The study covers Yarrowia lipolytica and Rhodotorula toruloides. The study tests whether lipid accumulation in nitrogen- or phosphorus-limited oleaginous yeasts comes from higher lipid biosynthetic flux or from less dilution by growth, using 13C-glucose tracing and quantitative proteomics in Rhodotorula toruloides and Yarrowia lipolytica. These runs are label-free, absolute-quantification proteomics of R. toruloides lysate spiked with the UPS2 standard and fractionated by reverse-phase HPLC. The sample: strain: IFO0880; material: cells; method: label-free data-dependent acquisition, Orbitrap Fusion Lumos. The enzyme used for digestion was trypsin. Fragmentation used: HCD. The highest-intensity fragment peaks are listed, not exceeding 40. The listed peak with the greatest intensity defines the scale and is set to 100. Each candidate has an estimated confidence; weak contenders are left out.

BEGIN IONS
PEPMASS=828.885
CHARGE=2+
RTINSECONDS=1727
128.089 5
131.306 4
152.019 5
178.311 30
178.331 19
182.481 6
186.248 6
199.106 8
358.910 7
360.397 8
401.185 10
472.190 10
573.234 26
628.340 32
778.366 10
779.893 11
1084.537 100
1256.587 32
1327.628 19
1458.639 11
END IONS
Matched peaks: y6+ 628.340, y11+ 1084.537, y13+ 1256.587, y14+ 1327.628, y16++ 778.366, b2+ 199.106, b4+ 401.185, b6+ 573.234, int(PMAGD) 472.190
Best match: TPMAGDPSSNAPPSATR - 0.90
Modifications: none | Chemical formula: C67H109N21O26S | Theoretical neutral mass: 1655.7573 Da | Share of listed intensity explained: 69% | Cleavages seen: 6 of 16 | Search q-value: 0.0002 | Source protein: FGENESH: predicted gene_1.738 protein (FGENESH: predicted gene_1.738, A0A0K3C8E4) | Location: 532-548 | Precursor neutral mass: 1655.755 Da | Order taken from the database: G5-D6, P7-A11, P12-R17